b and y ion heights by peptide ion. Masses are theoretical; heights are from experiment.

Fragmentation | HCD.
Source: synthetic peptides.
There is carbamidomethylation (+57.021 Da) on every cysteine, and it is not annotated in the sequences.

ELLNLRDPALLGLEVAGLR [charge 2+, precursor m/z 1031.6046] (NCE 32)
175.119 [18.8] [y1]
243.134 [9.2] [b2]
288.203 [1.0] [y2]
345.224 [3.4] [y3]
356.218 [4.4] [b3]
416.262 [5.0] [y4]
470.261 [6.1] [b4]
511.785 [1.0] [b9++]
515.330 [18.4] [y5]
568.327 [3.4] [b10++]
583.345 [2.4] [b5]
624.869 [2.2] [b11++]
644.373 [3.4] [y6]
653.380 [7.1] [b12++]
709.922 [1.7] [b13++]
739.446 [8.7] [b6]
740.436 [4.3] [y14++]
757.457 [13.9] [y7]
774.443 [2.6] [b14++]
796.978 [4.3] [y15++]
814.478 [13.6] [y8]
823.977 [1.0] [b15++]
853.999 [2.8] [y16++]
854.473 [70.4] [b7]
910.541 [4.0] [y17++]
927.562 [9.6] [y9]
967.083 [26.4] [y18++]
1040.646 [4.9] [y10]
1111.683 [3.2] [y11]
1135.647 [9.0] [b10]
1208.736 [100.0] [y12]
1248.731 [6.5] [b11]
1305.753 [11.1] [b12]
1323.763 [15.1] [y13]
1418.837 [4.2] [b13]
1547.879 [13.2] [b14]
1646.948 [3.1] [b15]
1717.985 [3.0] [b16]
1775.006 [1.8] [b17]
1888.090 [5.3] [b18]

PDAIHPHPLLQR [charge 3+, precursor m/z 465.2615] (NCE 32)
175.119 [8.9] [y1]
213.087 [20.5] [b2]
267.637 [0.8] [b5++]
284.124 [16.2] [b3]
303.178 [2.7] [y2]
313.703 [13.3] [y5++]
382.232 [7.2] [y6++]
384.693 [6.7] [b7++]
397.208 [5.4] [b4]
416.262 [10.5] [y3]
430.759 [11.9] [y7++]
433.219 [0.8] [b8++]
489.761 [0.8] [b9++]
499.288 [13.2] [y8++]
529.346 [9.2] [y4]
534.267 [14.0] [b5]
546.303 [2.0] [b10++]
555.830 [0.8] [y9++]
591.349 [11.8] [y10++]
626.398 [100.0] [y5]
631.320 [3.1] [b6]
648.862 [31.3] [y11++]
763.457 [15.3] [y6]
768.379 [3.1] [b7]
860.510 [70.8] [y7]
997.569 [4.3] [y8]

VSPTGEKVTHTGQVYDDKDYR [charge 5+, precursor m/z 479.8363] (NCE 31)
175.119 [6.5] [y1]
187.108 [23.6] [b2]
291.156 [14.7] [y4++]
338.182 [100.0] [y2]
348.669 [56.4] [y5++]
379.868 [1.7] [b11+++]
406.183 [5.2] [y6++]
453.209 [27.5] [y3]
487.714 [8.9] [y7++]
499.564 [4.5] [y12+++]
533.246 [3.1] [y13+++]
537.249 [5.0] [y8++]
566.269 [4.6] [y14+++]
569.299 [11.8] [b11++]
571.272 [1.6] [b6]
581.304 [10.7] [y4]
608.967 [4.3] [y15+++]
648.322 [1.8] [b18+++]
651.982 [1.3] [y16+++]
661.839 [5.1] [b13++]
670.989 [13.6] [y17+++]
680.312 [12.1] [y11++]
696.331 [8.7] [y5]
704.671 [23.3] [y18+++]
748.842 [5.5] [y12++]
799.366 [6.0] [y13++]
811.358 [14.7] [y6]
848.900 [3.4] [y14++]
850.418 [1.3] [b16++]
912.947 [1.0] [y15++]
974.421 [12.1] [y7]
977.469 [0.8] [y16++]
1073.490 [3.7] [y8]
1201.548 [0.6] [y9]
1258.570 [1.9] [y10]
1359.618 [1.4] [y11]

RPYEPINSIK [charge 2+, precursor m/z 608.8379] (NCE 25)
147.113 [73.6] [y1]
254.161 [8.0] [b2]
260.197 [28.5] [y2]
322.164 [9.9] [b5++]
347.229 [23.4] [y3]
378.706 [7.8] [b6++]
417.224 [2.3] [b3]
435.727 [27.6] [b7++]
461.272 [19.6] [y4]
479.243 [75.8] [b8++]
530.787 [3.3] [y9++]
535.785 [8.7] [b9++]
546.267 [47.6] [b4]
643.320 [8.6] [b5]
671.409 [29.7] [y6]
756.404 [47.3] [b6]
870.447 [36.8] [b7]
957.479 [89.1] [b8]
963.515 [1.9] [y8]
1060.567 [35.3] [y9]
1070.563 [100.0] [b9]